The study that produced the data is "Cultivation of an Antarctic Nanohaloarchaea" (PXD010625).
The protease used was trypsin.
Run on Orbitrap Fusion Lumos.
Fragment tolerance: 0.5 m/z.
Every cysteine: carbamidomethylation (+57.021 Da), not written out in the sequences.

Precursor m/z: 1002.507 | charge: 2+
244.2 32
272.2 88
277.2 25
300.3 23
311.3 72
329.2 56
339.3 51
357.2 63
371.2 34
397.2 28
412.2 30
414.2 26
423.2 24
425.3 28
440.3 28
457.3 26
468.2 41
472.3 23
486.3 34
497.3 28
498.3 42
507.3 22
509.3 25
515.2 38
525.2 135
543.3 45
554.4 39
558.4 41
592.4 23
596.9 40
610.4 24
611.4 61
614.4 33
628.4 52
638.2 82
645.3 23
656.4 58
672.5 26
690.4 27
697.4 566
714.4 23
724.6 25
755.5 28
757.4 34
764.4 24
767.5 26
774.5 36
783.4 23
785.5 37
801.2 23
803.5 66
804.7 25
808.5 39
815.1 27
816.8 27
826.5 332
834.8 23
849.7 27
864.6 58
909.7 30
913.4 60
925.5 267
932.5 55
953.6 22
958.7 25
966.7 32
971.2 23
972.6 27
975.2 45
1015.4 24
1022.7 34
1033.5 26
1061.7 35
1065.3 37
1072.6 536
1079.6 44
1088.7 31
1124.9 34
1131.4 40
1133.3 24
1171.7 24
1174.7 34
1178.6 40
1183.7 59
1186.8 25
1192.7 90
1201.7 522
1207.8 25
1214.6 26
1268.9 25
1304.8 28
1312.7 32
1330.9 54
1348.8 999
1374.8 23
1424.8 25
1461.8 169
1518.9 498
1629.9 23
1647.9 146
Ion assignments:
y(2): 272.2
y(4): 472.3
y(6): 697.4
y(7): 826.5
y(8): 925.5
y(9): 1072.6
y(10): 1201.7
y(11): 1348.8
y(12): 1461.8
y(13): 1518.9
y(14): 1647.9
b(3): 244.2
b(4): 357.2
b(5): 486.3
b(6): 543.3
b(7): 656.4
b(8): 803.5
b(9): 932.5
b(10): 1079.6
b(11): 1178.6
y(7)-H2O: 808.5
y(10)-H2O: 1183.7
y(14)-H2O: 1629.9
b(4)-H2O: 339.3
b(5)-H2O: 468.2
b(6)-H2O: 525.2
b(7)-H2O: 638.2
b(8)-H2O: 785.5
a(4): 329.2
a(6): 515.2
a(7): 628.4
b(8) isotope: 804.7
Peptide: EGGLEGLFEFVEPQTVPR, secure
Theoretical neutral mass: 2003.0000 Da
Matched intensity: 71%
Backbone bonds with an ion: 12 of 17
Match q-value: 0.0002